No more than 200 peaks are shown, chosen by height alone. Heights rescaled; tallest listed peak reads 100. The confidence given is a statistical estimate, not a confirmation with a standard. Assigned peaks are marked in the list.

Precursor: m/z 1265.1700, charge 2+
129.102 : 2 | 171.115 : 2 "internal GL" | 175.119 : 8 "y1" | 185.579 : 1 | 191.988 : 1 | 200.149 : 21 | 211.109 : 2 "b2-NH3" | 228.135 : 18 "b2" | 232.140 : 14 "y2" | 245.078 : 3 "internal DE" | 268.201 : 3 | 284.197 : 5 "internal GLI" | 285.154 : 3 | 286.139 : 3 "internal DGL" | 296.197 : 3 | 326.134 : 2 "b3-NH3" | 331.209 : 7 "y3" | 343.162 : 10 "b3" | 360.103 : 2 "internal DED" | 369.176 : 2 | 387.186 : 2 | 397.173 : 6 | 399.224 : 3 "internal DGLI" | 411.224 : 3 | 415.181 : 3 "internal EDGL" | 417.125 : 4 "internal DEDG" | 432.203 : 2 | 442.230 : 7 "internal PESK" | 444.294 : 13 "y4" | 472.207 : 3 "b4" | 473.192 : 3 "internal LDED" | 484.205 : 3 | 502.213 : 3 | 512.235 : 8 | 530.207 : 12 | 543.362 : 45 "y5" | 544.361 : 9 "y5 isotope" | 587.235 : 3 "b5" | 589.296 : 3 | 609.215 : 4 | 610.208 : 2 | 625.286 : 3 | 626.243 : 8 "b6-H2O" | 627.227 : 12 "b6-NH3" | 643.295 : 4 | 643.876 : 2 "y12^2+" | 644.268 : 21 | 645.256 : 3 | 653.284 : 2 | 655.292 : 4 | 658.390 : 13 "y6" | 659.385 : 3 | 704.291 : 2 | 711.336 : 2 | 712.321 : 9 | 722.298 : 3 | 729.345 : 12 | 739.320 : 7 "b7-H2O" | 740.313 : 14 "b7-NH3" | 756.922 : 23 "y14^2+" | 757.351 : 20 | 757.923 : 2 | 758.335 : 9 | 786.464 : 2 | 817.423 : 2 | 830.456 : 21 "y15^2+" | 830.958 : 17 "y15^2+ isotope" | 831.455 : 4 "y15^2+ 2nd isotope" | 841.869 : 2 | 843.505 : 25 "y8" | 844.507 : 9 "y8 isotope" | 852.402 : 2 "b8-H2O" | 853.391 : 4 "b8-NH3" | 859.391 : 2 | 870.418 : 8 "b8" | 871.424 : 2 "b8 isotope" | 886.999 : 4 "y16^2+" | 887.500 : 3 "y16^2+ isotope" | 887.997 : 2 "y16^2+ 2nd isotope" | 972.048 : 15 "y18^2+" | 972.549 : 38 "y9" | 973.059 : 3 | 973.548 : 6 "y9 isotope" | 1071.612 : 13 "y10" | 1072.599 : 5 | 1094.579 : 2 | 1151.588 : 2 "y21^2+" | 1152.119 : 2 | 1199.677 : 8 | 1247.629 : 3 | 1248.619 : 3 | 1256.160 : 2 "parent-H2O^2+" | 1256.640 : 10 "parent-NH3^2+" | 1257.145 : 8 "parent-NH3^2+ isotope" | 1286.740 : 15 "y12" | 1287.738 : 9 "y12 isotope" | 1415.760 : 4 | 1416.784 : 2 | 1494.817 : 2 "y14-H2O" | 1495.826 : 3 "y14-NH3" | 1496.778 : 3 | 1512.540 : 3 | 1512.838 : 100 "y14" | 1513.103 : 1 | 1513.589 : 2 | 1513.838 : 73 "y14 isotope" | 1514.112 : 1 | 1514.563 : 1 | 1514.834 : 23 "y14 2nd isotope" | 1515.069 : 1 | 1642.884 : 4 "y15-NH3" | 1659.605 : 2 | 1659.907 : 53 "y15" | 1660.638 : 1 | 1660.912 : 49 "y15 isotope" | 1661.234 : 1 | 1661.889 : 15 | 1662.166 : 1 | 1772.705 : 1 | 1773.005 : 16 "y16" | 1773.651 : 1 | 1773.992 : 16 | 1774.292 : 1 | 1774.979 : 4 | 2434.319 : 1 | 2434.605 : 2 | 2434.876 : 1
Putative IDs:
- NLDEDGLIFPESKVEGKDVLVGR - very strong
Modifications: none
Monoisotopic mass: 2528.3122 Da
Precursor mass error: +5.2 ppm
Intensity explained: 74%
Bonds covered: 17 of 22
Neutral mass: 2528.325 Da
Order taken from the database: N1-L2, G6-L7, P10-E11, S12-K13, G16-K17

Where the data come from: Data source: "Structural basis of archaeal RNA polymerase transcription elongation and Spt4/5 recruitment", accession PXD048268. The sample comes from Pyrococcus furiosus. Structure-function study of archaeal RNA polymerase and Spt4/5 in Pyrococcus furiosus. Affinity purification-mass spectrometry compared His-tagged RNA polymerase (rpoD-tagged strain) pulldowns with a His-tag-only control strain to identify interacting proteins, four replicates each. Recorded for this sample: material: His-tag affinity eluate from cell lysate; genotype: His-tagged rpoD (RNA polymerase subunit D); treatment: pulldown bait: His-tagged RNA polymerase; time: 12 hours growth; medium: half-strength SME with yeast extract, peptone, pyruvate; setting: 95 °C, anaerobic. Protein cleavage by trypsin. The instrument in this experiment was Q Exactive HF.